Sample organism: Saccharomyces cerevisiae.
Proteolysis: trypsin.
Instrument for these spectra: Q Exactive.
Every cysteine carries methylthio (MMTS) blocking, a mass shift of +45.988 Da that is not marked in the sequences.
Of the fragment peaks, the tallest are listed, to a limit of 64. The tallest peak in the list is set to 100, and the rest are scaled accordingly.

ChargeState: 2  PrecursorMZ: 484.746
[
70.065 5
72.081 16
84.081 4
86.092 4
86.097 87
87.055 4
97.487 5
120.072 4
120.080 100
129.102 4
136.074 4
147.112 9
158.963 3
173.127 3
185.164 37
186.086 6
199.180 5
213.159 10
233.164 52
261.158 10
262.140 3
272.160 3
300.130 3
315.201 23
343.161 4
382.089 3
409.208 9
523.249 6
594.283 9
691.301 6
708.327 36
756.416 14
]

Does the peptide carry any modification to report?
No modification to report.

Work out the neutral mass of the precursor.
Subtract 1.00728 from the m/z and multiply the result by 2: 967.477 Da.

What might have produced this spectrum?
FLNANFDK
Assignment confidence: 99%
Close rivals: none

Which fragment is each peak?
* 147.11 = y1
* 262.14 = y2
* 409.21 = y3
* 523.25 = y4
* 594.28 = y5
* 708.33 = y6
* 261.16 = b2
* 129.10 = y1-H2O
* 691.30 = y6-NH3
* 233.16 = a2
* 186.09 = int(NA)
* 300.13 = int(NAN)
* 84.08 = K-NH3 immonium
* 86.10 = L/I immonium
* 87.06 = N immonium
* 120.08 = F immonium